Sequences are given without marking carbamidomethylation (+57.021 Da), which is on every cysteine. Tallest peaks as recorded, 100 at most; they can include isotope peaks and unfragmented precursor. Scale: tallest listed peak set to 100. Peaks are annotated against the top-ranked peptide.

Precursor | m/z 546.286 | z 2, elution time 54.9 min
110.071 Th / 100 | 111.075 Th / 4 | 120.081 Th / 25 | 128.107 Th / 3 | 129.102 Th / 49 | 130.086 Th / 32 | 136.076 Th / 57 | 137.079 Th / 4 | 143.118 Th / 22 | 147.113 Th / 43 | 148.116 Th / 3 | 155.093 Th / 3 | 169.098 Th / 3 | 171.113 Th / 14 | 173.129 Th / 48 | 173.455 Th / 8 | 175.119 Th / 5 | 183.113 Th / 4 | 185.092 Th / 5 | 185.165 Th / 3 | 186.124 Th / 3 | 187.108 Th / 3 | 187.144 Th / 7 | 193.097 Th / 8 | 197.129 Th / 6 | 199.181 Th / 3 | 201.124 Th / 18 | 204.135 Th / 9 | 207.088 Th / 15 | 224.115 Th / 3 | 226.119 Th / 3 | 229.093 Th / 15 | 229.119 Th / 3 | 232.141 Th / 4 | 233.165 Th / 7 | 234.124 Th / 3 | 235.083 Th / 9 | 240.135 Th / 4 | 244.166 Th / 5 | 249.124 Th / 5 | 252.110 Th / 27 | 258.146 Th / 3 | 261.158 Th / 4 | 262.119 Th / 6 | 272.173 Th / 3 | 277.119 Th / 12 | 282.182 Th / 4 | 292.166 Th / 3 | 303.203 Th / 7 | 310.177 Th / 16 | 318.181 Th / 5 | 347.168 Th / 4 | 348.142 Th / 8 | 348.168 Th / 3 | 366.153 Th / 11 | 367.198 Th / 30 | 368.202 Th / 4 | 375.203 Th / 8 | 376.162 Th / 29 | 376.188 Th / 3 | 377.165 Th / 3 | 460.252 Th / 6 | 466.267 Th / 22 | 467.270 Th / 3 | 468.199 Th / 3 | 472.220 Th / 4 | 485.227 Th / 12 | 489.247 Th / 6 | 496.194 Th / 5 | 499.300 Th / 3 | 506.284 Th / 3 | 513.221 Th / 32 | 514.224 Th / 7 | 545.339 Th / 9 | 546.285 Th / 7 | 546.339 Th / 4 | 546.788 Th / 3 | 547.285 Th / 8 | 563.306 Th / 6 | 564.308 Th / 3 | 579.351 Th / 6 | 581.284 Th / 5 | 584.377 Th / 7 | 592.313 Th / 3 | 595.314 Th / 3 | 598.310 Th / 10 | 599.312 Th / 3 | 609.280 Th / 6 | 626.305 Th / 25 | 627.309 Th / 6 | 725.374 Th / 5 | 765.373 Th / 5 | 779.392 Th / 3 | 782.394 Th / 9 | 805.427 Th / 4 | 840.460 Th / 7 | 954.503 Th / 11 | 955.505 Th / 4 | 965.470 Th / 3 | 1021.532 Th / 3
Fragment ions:
  147.11 y1
  310.18 y2
  367.20 y3
  466.27 y4
  579.35 y5
  840.46 y7
  954.50 y8
  252.11 b2
  366.15 b3
  513.22 b4
  626.31 b5
  725.37 b6
  782.39 b7
  129.10 y1-18
  130.09 y1-17
  292.17 y2-18
  235.08 b2-17
  348.14 b3-18
  496.19 b4-17
  609.28 b5-17
  765.37 b7-17
  224.12 a2
  485.23 a4
  598.31 a5
  546.29 parent(2+)
  229.09 internal NN
  233.17 internal FI-28
  234.12 internal NF-28
  261.16 internal FI
  262.12 internal NF
  375.20 internal NFI
  376.16 internal NNF
  489.25 internal NNFI
  110.07 H immonium
  120.08 F immonium
  136.08 Y immonium
  111.08 H immonium M+1
  137.08 Y immonium M+1
  148.12 y1 M+1
  368.20 y3 M+1
  377.17 internal NNF M+1
  467.27 y4 M+1
  514.22 b4 M+1
  546.79 parent(2+) M+1
  599.31 a5 M+1
  627.31 b5 M+1
  955.51 y8 M+1
Match: HNNFIVGYK, probability 99%
Modifications: none
Chemical formula: C51H74N14O13
Calculated mass: 1090.5560 Da
Explained intensity: 67%
Bonds covered: 8 of 8
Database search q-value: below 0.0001
From protein: Uncharacterized protein (HMPREF0397_1323, D5RDN8)
Location: 61-69
Observed mass: 1090.557 Da
Residues the ladder does not order: none

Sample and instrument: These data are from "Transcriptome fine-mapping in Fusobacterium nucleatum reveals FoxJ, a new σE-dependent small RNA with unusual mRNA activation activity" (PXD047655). organism=Fusobacterium nucleatum subsp. nucleatum ATCC 23726. Gel band excision with in-gel trypsin digestion, or reduction/alkylation, acetone precipitation, Lys-C/trypsin digestion of total protein; nanoLC-MS/MS on Orbitrap Fusion ETD with EASY-nLC 1000; MaxQuant label-free quantification. Experimental condition: strain: ATCC 23726; material: cells; genome: NZ_CP028109.1. The digestion used trypsin. Data were collected with HCD fragmentation on Orbitrap Fusion.